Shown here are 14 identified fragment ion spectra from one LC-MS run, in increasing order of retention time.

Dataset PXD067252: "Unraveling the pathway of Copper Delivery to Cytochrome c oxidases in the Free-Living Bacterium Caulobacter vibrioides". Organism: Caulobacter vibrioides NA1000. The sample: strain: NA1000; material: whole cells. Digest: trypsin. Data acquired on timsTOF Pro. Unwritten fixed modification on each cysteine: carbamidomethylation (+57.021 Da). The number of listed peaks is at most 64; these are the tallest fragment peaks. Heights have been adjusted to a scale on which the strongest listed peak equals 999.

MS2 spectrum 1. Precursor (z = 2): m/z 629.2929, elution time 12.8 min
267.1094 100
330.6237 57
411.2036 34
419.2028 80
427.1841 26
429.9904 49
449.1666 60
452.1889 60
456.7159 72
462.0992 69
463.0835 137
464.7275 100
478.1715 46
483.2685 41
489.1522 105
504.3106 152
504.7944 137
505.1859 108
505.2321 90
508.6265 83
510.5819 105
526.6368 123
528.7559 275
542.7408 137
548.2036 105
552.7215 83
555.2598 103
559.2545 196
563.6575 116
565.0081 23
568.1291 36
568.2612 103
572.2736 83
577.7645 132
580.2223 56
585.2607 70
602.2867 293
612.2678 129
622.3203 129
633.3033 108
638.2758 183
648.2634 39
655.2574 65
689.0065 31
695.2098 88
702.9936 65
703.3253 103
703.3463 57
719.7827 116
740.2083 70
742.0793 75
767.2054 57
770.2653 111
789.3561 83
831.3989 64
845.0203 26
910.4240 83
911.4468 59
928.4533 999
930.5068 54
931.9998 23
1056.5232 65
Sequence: NSQPQTPSENR
Certainty: almost certain, 99%
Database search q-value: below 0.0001
Organism: Caulobacter vibrioides
Residues whose order the peaks leave open: S8-R11
Peaks accounted for: 928.4533: y8; 602.2867: y5; 528.7559: y9(2+); 555.2598: b5; 464.7275: y8(2+); 505.2321: y4; 572.2736: y10(2+); 910.4240: y8-H2O; 585.2607: y5-NH3; 1056.5232: y9; 831.3989: y7; 703.3463: y6

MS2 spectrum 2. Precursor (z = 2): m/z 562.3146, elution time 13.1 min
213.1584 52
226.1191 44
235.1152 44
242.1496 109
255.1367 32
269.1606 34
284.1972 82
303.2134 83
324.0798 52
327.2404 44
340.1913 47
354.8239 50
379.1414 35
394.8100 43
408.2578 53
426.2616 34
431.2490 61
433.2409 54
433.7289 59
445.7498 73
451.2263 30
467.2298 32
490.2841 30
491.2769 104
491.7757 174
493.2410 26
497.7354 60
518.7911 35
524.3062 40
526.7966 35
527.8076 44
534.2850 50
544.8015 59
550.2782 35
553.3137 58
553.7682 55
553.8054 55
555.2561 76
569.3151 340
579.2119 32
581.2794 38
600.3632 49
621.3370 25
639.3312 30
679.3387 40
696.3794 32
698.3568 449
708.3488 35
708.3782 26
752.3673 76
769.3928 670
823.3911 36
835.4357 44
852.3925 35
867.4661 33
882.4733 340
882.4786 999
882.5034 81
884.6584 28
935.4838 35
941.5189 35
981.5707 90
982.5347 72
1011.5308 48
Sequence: AAVLAEHEKR
Certainty: almost certain, 99%
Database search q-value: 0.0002
Organism: Caulobacter vibrioides
Residues whose order the peaks leave open: H7-E8, K9-R10
Peaks accounted for: 882.4786: y7; 769.3928: y6; 698.3568: y5; 569.3151: y4; 242.1496: b3; 491.2769: y8(2+); 303.2134: y2; 284.1972: int. AVL; 752.3673: y6-NH3; 553.3137: p-H2O(2+); 553.8054: p-NH3(2+); 408.2578: b5-H2O; 213.1584: int. VL; 526.7966: y9(2+); 451.2263: int. LAEH

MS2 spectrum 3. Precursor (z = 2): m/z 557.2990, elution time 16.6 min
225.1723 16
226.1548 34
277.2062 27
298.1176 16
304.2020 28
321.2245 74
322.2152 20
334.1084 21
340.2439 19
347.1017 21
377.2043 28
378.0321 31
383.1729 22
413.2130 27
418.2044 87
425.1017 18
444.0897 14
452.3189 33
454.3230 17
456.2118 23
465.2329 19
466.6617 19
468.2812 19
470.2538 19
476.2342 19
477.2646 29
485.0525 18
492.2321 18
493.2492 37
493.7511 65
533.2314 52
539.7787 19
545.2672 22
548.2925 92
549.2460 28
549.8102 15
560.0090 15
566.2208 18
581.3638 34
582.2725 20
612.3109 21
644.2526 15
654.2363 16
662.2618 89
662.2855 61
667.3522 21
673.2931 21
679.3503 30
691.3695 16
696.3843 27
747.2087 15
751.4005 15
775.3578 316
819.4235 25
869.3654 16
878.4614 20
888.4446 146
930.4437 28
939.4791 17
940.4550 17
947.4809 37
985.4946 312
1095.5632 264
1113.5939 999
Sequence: KPILEDQDR
Certainty: almost certain, 99%
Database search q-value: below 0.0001
Organism: Caulobacter vibrioides
Residues whose order the peaks leave open: Q7-D8
Peaks accounted for: 1113.5939: p; 775.3578: y6; 985.4946: y8; 888.4446: y7; 548.2925: p-H2O(2+); 418.2044: y3; 321.2245: b3-H2O; 533.2314: y4; 493.2492: y8(2+); 581.3638: b5; 226.1548: b2; 452.3189: b4; 696.3843: b6; 322.2152: b3-NH3; 939.4791: b8

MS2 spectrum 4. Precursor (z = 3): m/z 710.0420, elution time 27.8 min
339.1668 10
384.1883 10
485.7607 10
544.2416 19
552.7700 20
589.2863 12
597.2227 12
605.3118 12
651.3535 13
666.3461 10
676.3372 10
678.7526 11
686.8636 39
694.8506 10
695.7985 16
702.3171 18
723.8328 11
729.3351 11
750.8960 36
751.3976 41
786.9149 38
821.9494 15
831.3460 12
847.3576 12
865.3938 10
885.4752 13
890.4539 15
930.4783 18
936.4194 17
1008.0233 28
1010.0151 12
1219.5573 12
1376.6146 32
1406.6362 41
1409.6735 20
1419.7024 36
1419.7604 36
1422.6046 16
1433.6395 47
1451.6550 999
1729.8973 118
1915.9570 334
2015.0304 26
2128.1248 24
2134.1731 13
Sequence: IVGESAAGAAYPRPVASGEAVR
Certainty: highly likely, 90%
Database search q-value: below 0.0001
Organism: Caulobacter vibrioides
Residues whose order the peaks leave open: G3-E4, G8-A9, Y11-R13, P14-R22
Peaks accounted for: 1915.9570: y20; 1729.8973: y18; 751.3976: y15(2+) isotope; 686.8636: y13(2+); 750.8960: y15(2+); 1008.0233: y21(2+); 2015.0304: y21; 2128.1248: p; 821.9494: y17(2+); 651.3535: y12(2+); 885.4752: y9

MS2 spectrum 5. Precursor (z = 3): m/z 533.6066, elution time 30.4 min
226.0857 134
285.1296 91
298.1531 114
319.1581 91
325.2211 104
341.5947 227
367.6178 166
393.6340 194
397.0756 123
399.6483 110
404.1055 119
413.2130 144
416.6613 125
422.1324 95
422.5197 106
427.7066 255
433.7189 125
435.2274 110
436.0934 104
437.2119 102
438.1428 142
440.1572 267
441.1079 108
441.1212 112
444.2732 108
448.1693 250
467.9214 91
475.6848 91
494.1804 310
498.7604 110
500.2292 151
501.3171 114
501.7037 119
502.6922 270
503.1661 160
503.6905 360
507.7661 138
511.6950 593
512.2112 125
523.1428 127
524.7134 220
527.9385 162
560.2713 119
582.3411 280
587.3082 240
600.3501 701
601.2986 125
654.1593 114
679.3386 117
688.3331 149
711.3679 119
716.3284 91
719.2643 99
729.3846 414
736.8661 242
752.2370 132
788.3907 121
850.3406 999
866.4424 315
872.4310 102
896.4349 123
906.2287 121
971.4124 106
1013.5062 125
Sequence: KDGVWFHEGTPIGR
Certainty: highly likely, 90%
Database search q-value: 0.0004
Organism: Caulobacter vibrioides
Residues whose order the peaks leave open: K1-W5, G9-R14
Peaks accounted for: 600.3501: y6; 729.3846: y7; 866.4424: y8; 582.3411: y6-H2O; 527.9385: p-NH3(3+); 500.2292: b8(2+); 433.7189: y8(2+); 1013.5062: y9; 711.3679: y7-H2O; 716.3284: b6-NH3

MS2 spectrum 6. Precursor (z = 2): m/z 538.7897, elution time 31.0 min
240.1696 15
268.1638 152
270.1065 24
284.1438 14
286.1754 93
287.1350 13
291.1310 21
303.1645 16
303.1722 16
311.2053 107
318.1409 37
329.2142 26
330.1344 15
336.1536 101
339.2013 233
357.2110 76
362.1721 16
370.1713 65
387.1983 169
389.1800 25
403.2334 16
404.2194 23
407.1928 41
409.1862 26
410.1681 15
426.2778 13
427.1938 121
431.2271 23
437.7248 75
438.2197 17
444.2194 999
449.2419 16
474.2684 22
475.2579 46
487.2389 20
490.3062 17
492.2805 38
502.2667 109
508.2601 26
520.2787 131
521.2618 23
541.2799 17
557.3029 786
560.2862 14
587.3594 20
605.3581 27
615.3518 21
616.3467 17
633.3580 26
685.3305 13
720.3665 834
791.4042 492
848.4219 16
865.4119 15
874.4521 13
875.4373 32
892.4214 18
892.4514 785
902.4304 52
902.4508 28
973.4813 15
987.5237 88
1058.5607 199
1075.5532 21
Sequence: ALTAYLGPDR
Certainty: almost certain, 99%
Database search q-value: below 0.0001
Organism: Caulobacter vibrioides
Residues whose order the peaks leave open: A1-L2, P8-R10
Peaks accounted for: 444.2194: y4; 720.3665: y6; 557.3029: y5; 892.4514: y8; 791.4042: y7; 339.2013: b4-H2O; 387.1983: y3; 268.1638: b3-H2O; 520.2787: b5; 427.1938: y4-NH3; 502.2667: b5-H2O; 336.1536: int. TAY; 286.1754: b3; 987.5237: y9-H2O; 357.2110: b4; 437.7248: y8-H2O(2+); 370.1713: y3-NH3; 492.2805: a5; 633.3580: b6; 270.1065: int. GPD; 431.2271: int. YLGP; 615.3518: b6-H2O; 438.2197: y8-NH3(2+); 449.2419: int. LTAY

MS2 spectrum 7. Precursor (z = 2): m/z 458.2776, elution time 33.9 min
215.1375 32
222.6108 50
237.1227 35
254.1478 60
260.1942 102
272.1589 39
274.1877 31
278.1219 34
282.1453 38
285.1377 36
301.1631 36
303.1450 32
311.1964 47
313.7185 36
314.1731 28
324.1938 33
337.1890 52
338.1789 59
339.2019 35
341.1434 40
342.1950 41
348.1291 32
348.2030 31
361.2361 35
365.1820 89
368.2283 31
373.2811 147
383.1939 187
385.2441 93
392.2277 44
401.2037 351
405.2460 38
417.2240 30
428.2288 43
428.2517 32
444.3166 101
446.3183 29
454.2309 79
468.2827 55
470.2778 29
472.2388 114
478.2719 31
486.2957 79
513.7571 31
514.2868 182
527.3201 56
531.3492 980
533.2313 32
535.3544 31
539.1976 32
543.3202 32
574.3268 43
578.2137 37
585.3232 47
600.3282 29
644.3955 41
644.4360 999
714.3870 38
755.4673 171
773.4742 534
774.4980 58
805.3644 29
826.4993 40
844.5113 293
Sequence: AAEISAILK
Certainty: almost certain, 99%
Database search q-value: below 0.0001
Organism: Caulobacter vibrioides
Residues whose order the peaks leave open: L8-K9
Peaks accounted for: 644.4360: y6; 531.3492: y5; 773.4742: y7; 401.2037: int. AEIS; 844.5113: y8; 755.4673: y7-H2O; 373.2811: y3; 472.2388: b5; 260.1942: y2; 444.3166: y4; 385.2441: int. ISAI; 454.2309: b5-H2O; 254.1478: int. ISA-H2O; 826.4993: y8-H2O; 272.1589: int. ISA

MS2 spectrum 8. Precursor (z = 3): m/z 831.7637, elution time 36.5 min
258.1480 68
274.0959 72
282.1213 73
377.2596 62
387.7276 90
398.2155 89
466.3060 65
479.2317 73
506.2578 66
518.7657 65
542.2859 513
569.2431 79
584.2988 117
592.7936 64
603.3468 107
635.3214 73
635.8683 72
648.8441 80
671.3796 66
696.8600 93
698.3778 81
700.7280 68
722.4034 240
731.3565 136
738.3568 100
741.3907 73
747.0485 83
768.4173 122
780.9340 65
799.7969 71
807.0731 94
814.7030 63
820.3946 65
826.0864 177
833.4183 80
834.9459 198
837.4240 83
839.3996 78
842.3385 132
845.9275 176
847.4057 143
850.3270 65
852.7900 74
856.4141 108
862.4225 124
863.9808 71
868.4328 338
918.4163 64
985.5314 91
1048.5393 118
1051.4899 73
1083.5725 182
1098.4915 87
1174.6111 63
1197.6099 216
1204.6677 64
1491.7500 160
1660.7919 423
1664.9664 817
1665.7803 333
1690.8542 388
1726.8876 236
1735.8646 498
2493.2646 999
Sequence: FLHWLATEGQINPPDEKEAVAK
Certainty: highly likely, 90%
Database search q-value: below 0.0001
Organism: Caulobacter vibrioides
Residues whose order the peaks leave open: F1-H3, L5-A6, T7-I11, P13-D15, E16-K22
Peaks accounted for: 542.2859: y10(2+); 1197.6099: y11; 1083.5725: y10; 826.0864: p-NH3(3+); 768.4173: b6; 1048.5393: y19(2+); 584.2988: b4; 696.8600: b12-H2O(2+); 387.7276: y7(2+); 398.2155: b3; 648.8441: b11(2+)

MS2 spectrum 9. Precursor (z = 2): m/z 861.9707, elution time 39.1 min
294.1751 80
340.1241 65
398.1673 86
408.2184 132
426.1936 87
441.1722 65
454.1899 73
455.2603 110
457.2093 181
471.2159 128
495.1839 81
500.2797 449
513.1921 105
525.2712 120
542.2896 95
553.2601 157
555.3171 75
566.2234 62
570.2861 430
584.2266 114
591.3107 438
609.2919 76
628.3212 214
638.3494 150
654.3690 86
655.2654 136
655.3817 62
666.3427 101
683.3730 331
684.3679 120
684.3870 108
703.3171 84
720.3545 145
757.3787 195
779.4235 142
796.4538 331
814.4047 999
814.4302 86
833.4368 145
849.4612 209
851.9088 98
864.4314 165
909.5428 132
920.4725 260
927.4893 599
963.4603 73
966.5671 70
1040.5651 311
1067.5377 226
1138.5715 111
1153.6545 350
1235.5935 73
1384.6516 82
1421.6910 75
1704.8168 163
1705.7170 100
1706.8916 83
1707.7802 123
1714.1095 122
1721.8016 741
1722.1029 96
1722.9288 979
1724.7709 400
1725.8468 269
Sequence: LDGANVLIIGQEPEVR
Certainty: highly likely, 90%
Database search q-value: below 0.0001
Organism: Caulobacter vibrioides
Residues whose order the peaks leave open: L1-N5, Q11-E12, P13-R16
Peaks accounted for: 814.4047: y7; 1722.9288: p; 927.4893: y8; 500.2797: y4; 570.2861: b6; 1153.6545: y10; 683.3730: b7; 796.4538: b8; 1040.5651: y9; 757.3787: y6; 553.2601: b6-NH3; 779.4235: b8-NH3; 909.5428: b9; 471.2159: b5; 666.3427: b7-NH3; 542.2896: a6; 454.1899: b5-NH3; 966.5671: b10
Looks chimeric with: ADGGPDAAFSLEPAEFK, charge 2, m/z 861.40; its peaks: 398.1673: b5; 513.1921: b6; 584.2266: b7; 591.3107: y5; 655.2654: b8; 720.3545: y6; 833.4368: y7; 920.4725: y8; 1067.5377: y9; 1138.5715: y10; 1421.6910: y13

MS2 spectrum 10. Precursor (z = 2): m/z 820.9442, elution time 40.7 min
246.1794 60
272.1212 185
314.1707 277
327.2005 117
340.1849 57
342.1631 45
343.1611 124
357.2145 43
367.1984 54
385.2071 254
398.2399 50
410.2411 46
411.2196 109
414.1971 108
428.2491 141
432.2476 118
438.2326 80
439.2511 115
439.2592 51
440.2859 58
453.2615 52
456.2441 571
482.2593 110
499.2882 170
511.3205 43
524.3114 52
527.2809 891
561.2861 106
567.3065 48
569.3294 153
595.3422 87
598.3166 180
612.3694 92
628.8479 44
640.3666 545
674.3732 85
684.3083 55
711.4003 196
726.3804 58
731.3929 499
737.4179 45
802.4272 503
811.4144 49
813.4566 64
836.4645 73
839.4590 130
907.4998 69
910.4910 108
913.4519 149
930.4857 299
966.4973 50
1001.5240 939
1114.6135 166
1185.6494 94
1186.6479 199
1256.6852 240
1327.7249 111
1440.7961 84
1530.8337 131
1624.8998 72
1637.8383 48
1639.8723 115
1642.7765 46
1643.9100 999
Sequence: AELAAAIAQAGLEDAVK
Certainty: almost certain, 99%
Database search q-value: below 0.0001
Organism: Caulobacter vibrioides
Residues whose order the peaks leave open: A1-E2, D14-A15, V16-K17
Peaks accounted for: 1001.5240: y10; 527.2809: b6; 456.2441: b5; 640.3666: b7; 802.4272: y8; 731.3929: y7; 930.4857: y9; 314.1707: b3; 385.2071: b4; 1256.6852: y13; 711.4003: b8; 499.2882: a6; 1114.6135: y11; 913.4519: y9-NH3; 428.2491: a5; 839.4590: b9; 432.2476: y4; 327.2005: int. LAAA; 1327.7249: y14; 910.4910: b10; 561.2861: y5; 1185.6494: y12; 612.3694: a7; 674.3732: y6; 1440.7961: y15; 438.2326: b5-H2O; 246.1794: y2; 367.1984: b4-H2O; 628.8479: y13(2+); 357.2145: a4

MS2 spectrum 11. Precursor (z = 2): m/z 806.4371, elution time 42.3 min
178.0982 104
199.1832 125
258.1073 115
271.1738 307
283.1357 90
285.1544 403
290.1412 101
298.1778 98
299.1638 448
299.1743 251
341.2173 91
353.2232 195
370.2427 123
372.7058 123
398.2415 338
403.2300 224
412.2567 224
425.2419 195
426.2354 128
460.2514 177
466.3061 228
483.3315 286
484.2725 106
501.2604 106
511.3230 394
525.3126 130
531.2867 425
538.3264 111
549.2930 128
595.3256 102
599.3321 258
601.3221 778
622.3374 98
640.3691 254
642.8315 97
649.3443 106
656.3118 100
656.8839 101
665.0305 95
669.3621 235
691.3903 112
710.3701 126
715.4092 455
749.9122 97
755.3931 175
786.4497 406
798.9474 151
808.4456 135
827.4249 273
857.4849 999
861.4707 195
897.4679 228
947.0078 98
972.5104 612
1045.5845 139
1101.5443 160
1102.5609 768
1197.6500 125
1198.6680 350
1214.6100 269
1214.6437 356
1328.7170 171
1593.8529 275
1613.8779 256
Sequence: VGQLLEDAAIAAGIDR
Certainty: almost certain, 99%
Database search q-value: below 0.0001
Organism: Caulobacter vibrioides
Residues whose order the peaks leave open: V1-Q3, I10-A11, D15-R16
Peaks accounted for: 857.4849: y9; 972.5104: y10; 715.4092: y7; 531.2867: y5; 786.4497: y8; 285.1544: b3; 511.3230: b5; 1214.6437: y12; 398.2415: b4; 483.3315: a5; 640.3691: b6; 897.4679: b9; 403.2300: y3; 412.2567: int. GQLL; 460.2514: y4; 755.3931: b7; 1101.5443: y11; 370.2427: a4; 258.1073: int. DAA; 290.1412: y2

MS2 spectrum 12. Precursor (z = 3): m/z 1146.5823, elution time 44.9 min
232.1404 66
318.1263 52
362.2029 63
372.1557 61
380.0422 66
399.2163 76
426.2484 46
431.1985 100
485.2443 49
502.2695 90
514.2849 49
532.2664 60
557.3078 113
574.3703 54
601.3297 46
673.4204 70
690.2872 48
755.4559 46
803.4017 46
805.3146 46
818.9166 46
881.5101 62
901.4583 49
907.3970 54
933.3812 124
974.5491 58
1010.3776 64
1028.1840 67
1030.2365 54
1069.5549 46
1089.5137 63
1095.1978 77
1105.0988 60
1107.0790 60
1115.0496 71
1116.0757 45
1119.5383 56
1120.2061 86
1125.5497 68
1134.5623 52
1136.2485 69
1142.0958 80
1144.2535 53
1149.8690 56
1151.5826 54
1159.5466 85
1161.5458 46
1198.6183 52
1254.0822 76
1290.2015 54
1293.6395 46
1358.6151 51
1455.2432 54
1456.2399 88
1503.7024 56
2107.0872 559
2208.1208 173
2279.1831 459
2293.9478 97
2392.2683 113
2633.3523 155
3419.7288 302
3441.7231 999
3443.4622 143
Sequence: MGELVCDGALLATPAGSTAYNLSAHGPIIPIDGR
Certainty: highly likely, 90%
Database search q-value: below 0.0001
Organism: Caulobacter vibrioides
Residues whose order the peaks leave open: M1-L4, V5-C6, G8-A9, P14-I29, P30-D32, G33-R34
Peaks accounted for: 2107.0872: y21; 2279.1831: y23; 2208.1208: y22; 2633.3523: y27; 933.3812: b9; 557.3078: y5; 2392.2683: y24; 431.1985: b4; 1159.5466: b11; 232.1404: y2; 690.2872: b6; 805.3146: b7

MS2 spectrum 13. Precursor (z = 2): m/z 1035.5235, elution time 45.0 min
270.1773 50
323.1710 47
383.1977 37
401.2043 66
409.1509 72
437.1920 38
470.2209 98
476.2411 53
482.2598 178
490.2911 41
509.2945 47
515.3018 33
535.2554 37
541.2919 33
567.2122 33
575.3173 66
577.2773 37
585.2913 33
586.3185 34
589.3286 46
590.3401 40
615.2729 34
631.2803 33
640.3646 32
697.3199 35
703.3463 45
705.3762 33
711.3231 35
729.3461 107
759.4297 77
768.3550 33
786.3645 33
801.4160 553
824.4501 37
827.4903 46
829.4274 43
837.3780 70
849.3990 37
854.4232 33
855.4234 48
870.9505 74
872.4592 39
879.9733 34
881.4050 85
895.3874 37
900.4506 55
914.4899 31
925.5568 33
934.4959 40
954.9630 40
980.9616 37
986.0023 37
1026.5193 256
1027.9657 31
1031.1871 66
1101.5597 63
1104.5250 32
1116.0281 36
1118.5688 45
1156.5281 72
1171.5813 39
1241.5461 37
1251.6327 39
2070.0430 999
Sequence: GLETVNDGLAADIPEEWLK
Certainty: highly likely, 90%
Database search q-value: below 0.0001
Organism: Caulobacter vibrioides
Residues whose order the peaks leave open: G1-T4, V5-D7, A10-D12, P14-E15, E16-K19
Peaks accounted for: 2070.0430: p; 801.4160: y6; 1026.5193: p-H2O(2+); 482.2598: b5-H2O; 729.3461: b7; 1156.5281: b12; 401.2043: b4; 575.3173: y4; 1171.5813: y10; 1251.6327: b13-H2O; 383.1977: b4-H2O; 711.3231: b7-H2O; 786.3645: b8; 768.3550: b8-H2O; 914.4899: y7

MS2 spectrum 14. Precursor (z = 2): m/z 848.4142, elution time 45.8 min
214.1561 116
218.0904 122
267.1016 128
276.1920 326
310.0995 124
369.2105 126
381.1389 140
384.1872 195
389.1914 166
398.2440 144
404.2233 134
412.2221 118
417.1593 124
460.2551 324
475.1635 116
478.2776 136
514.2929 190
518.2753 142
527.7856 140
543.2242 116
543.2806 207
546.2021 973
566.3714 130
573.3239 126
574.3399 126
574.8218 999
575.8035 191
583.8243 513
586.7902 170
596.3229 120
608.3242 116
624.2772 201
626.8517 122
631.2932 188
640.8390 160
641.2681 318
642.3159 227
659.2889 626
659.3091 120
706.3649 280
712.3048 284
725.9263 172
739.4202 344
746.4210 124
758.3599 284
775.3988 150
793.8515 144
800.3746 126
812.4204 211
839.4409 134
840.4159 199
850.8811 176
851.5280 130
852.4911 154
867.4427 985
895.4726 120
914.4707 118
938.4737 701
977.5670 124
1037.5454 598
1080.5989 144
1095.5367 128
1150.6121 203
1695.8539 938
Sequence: DETEALVAYMLGDLR
Certainty: highly likely, 90%
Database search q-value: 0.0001
Organism: Caulobacter vibrioides
Residues whose order the peaks leave open: D1-E4, Y9-L11, G12-R15
Peaks accounted for: 867.4427: y7; 546.2021: b5; 938.4737: y8; 659.2889: b6; 1037.5454: y9; 460.2551: y4; 641.2681: b6-H2O; 758.3599: b7; 1150.6121: y10; 631.2932: a6; 475.1635: b4